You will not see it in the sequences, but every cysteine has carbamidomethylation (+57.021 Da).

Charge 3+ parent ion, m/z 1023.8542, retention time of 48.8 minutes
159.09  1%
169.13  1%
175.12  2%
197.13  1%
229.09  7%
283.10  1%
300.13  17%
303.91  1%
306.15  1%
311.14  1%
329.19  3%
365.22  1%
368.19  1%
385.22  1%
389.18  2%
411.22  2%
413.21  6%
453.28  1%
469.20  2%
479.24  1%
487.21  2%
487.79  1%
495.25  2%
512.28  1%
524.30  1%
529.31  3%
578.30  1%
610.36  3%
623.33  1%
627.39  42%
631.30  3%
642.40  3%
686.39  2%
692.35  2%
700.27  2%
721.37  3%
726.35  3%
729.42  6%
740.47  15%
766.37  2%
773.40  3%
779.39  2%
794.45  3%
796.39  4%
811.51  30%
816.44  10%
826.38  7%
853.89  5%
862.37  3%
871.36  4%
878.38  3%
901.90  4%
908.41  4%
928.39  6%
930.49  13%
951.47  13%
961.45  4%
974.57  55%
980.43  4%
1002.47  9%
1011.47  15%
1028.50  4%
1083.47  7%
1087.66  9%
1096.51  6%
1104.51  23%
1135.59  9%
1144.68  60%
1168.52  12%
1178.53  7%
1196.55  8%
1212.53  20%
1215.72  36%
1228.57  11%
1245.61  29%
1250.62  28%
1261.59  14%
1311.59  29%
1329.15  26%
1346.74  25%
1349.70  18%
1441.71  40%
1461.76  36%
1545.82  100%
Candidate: NNAIVGNIGHFDNEIDMAGLYAIPNIKR (0.90)
Calculated mass: 3068.5502 Da; Precursor mass error: -3.1 ppm; Matched intensity: 37%; Cleavages seen: 13 of 27; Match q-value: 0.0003; From protein: Adenosylhomocysteinase (PPAR00522_LOCUS1099, A0A7S0UR49); Protein positions: 341-368
Peak assignments:
- 175.12: y1+
- 627.39: y5+
- 740.47: y6+
- 811.51: y7+
- 974.57: y8+
- 487.79: y8++
- 1087.66: y9+
- 1144.68: y10+
- 1215.72: y11+
- 1346.74: y12+
- 229.09: b2+
- 300.13: b3+
- 413.21: b4+
- 512.28: b5+
- 610.36: y5-NH3+
- 283.10: b3-NH3+
- 495.25: b5-NH3+
- 853.89: b16-NH3++
- 1261.59: b24-H2O++
- 385.22: a4+
- 453.28: internal PNIK

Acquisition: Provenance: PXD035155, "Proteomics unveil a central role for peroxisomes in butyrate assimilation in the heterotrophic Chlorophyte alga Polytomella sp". This sample is of Polytomella sp. SAG 198.80 origin. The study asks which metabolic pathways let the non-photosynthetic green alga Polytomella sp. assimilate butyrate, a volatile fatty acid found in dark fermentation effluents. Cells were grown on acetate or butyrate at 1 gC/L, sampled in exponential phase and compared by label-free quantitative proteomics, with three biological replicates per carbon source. Conditions of this sample: strain: SAG 198.80; material: cells; medium: HBP medium with butyrate (1 gC/L); time: exponential growth phase. The protease here was trypsin. Spectrometer: Q Exactive HF.